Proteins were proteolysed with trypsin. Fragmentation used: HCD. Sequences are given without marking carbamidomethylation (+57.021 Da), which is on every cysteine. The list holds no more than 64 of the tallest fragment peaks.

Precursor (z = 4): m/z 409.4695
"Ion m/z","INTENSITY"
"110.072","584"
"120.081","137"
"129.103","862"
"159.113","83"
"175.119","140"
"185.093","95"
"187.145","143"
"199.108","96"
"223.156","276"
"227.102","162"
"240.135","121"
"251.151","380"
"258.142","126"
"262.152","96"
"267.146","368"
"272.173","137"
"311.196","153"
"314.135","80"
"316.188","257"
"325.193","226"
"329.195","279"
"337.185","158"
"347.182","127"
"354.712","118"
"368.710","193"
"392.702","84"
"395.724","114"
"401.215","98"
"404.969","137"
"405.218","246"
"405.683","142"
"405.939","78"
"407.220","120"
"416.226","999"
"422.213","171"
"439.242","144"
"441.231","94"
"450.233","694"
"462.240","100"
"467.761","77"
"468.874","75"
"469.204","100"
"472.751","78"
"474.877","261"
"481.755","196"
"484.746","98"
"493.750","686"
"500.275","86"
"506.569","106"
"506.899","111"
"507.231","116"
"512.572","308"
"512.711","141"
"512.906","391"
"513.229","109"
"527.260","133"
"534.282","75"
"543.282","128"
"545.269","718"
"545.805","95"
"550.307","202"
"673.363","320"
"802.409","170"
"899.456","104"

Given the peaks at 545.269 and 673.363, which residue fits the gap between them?
With a residue mass of 128.095, lysine (K) matches the gap of 128.094.

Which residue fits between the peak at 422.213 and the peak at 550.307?
Gap: 128.094 | Match: lysine (K) | Residue mass: 128.095

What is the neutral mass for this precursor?
1633.849 Da, calculated as (m/z − 1.00728) × 4.

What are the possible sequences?
1) HLNGKVSPEKESGPR (0.99)

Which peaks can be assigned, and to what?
{"y1 +R": 175.119, "y2 +P": 272.173, "y3 +G": 329.195, "y4 +S": 416.226, "y5 +E": 545.269, "y6 +K": 673.363, "y6++": 337.185, "y7 +E": 802.409, "y8 +P": 899.456, "y8++": 450.233, "y9++ +S": 493.750, "y10++ +V": 543.282, "y11+++ +K": 405.218, "y13+++ +NG": 462.240, "b2 +HL": 251.151, "b4 +NG": 422.213, "b5 +K": 550.307, "b6++ +V": 325.193, "b7++ +S": 368.710, "b9++ +PE": 481.755, "b10++ +K": 545.805, "b11+++ +E": 407.220, "y5-H2O": 527.260, "y7-H2O++": 392.702, "y8-H2O++": 441.231, "y9-H2O++": 484.746, "y10-H2O++": 534.282, "b3-H2O": 347.182, "b5-NH3++": 267.146, "b6-H2O++": 316.188, "b9-H2O++": 472.751, "a2": 223.156, "prec-H2O++++": 404.969, "SP internal": 185.093, "PE-CO internal": 199.108, "PE internal": 227.102, "SPE internal": 314.135, "imm H": 110.072}

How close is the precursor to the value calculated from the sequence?
The calculated value is m/z 409.4707, and the resulting error is -2.9 ppm.

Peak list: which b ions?
b2, b4, b5, b6, b7, b9, b10 and b11.

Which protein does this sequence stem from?
Protocadherin-12 (PCDH12, Q9NPG4), residues 915 to 929.